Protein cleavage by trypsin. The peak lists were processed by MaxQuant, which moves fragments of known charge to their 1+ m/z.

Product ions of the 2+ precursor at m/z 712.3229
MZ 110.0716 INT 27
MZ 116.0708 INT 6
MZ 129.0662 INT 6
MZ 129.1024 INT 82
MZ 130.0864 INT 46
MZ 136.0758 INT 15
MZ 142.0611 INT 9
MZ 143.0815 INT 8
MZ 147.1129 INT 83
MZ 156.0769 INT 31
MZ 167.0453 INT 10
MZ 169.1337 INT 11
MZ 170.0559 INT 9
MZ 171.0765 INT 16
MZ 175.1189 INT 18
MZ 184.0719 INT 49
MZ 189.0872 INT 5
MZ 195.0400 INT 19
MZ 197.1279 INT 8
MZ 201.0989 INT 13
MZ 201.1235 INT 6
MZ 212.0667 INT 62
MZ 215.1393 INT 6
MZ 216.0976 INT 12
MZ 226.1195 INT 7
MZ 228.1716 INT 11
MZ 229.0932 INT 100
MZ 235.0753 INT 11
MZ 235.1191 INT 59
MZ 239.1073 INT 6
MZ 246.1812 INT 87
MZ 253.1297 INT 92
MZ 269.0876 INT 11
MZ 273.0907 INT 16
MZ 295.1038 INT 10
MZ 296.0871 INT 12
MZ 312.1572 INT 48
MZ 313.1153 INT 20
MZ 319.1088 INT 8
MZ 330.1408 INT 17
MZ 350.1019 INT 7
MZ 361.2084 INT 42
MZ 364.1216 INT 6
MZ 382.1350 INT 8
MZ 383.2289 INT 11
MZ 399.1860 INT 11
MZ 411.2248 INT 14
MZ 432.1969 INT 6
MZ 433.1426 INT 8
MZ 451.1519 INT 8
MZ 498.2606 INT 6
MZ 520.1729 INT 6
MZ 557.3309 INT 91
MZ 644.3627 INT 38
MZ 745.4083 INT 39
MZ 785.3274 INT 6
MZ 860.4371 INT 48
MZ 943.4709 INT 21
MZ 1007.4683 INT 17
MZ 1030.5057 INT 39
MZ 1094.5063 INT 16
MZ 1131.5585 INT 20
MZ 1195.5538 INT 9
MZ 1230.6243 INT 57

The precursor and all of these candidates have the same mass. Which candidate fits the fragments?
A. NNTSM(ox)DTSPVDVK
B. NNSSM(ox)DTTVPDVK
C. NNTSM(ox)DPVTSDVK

Which one? A, NNTSM(ox)DTSPVDVK. How many b and y ions match? 12 for A, 6 for B and 10 for C.

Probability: 99%
Annotation: y1 = 147.11, y2 = 246.18, y3 = 361.21, y5 = 557.33, y6 = 644.36, y7 = 745.41, y8 = 860.44, y9 = 1007.47, y10 = 1094.51, y11 = 1195.55, b2 = 229.09, b3 = 330.14, y1-H2O = 129.10, y1-NH3 = 130.09, y2-H2O = 228.17, y9-CH4SO = 943.47, y10-CH4SO = 1030.51, y11-CH4SO = 1131.56, b2-NH3 = 212.07, b3-NH3 = 313.12, a2 = 201.10, PV-CO internal = 169.13, TS-H2O internal = 171.08, TS internal = 189.09, PV internal = 197.13, NT internal = 216.10, SM(ox) internal = 235.08, PVD internal = 312.16, SM(ox)D internal = 350.10, SPVD internal = 399.19, PVDV internal = 411.22, TSM(ox)D internal = 451.15